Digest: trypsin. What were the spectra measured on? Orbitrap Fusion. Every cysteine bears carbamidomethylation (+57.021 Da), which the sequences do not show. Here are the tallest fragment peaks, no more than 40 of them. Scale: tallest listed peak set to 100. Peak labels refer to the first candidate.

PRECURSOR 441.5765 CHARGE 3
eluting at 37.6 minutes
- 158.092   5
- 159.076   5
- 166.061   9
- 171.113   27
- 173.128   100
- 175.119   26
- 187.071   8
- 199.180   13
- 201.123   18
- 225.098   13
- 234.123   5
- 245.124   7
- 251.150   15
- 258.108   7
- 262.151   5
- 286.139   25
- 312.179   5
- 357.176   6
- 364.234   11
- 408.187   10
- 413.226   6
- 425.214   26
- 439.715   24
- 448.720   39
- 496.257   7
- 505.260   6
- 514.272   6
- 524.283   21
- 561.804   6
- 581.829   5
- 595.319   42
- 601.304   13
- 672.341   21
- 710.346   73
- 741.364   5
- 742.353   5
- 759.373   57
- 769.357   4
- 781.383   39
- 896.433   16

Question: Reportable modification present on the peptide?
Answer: No modifications to list.

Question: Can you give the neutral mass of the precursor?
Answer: It is 1321.708 Da, since (m/z − 1.00728) × 3 gives that value.

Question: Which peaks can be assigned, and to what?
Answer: 158.092 is y1-NH3 | 159.076 is int SA | 173.128 is a2 | 175.119 is y1 | 201.123 is b2 | 225.098 is int HS | 251.150 is int IH | 312.179 is y2 | 364.234 is int IIH | 413.226 is y3 | 439.715 is y8-H2O(2+) | 448.720 is y8(2+) | 496.257 is y4-H2O | 505.260 is y9(2+) | 514.272 is y4 | 561.804 is y10(2+) | 601.304 is y5 | 672.341 is y6 | 741.364 is y7-H2O | 742.353 is y7-NH3 | 759.373 is y7 | 896.433 is y8

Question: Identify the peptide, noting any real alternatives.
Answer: SLIIHSASTTHR (high, 99%)